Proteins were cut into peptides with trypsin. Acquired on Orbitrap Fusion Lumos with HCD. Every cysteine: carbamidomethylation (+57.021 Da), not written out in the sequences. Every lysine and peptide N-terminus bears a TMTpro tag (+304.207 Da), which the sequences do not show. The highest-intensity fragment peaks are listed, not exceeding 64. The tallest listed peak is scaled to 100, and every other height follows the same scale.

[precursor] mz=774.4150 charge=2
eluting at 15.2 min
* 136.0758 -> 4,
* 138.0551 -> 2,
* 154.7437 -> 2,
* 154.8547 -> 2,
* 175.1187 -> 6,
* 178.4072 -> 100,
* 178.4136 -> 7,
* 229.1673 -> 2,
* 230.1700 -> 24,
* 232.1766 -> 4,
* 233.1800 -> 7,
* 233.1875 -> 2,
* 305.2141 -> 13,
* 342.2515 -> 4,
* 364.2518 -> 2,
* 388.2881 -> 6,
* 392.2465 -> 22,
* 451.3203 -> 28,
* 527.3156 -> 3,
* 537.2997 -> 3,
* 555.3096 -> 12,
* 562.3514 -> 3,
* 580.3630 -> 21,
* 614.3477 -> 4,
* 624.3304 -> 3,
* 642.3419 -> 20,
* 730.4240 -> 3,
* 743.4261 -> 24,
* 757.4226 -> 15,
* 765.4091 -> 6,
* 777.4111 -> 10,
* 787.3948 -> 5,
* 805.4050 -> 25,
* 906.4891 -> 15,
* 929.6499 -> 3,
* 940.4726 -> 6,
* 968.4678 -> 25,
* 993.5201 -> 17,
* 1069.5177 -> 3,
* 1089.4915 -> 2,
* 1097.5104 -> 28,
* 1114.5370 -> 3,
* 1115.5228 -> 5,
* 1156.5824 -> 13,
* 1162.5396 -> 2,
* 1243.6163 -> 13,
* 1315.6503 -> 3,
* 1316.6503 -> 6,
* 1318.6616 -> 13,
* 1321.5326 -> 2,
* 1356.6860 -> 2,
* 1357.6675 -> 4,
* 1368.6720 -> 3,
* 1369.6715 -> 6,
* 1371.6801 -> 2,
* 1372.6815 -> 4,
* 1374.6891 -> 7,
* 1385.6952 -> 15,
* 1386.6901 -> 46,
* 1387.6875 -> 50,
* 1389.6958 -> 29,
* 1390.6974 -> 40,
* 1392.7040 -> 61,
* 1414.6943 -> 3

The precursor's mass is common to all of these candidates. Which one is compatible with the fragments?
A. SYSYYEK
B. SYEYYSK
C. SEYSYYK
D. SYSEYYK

Result: A, SYSYYEK. In terms of matched b and y ions, the counts are 12 for A, 6 for B, 4 for C and 8 for D.

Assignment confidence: very high
Fragment ions: Y immonium at 136.08, cleaved tag at 305.21, a1 at 364.25, b1 at 392.25, y1 at 451.32, a2 at 527.32, b2-H2O at 537.30, b2 at 555.31, y2-H2O at 562.35, y2 at 580.36, a3 at 614.35, b3-H2O at 624.33, b3 at 642.34, y3 at 743.43, prec-H2O 2+ at 765.41, a4 at 777.41, b4-H2O at 787.39, b4 at 805.41, y4 at 906.49, a5 at 940.47, b5 at 968.47, y5 at 993.52, a6 at 1069.52, b6 at 1097.51, y6 at 1156.58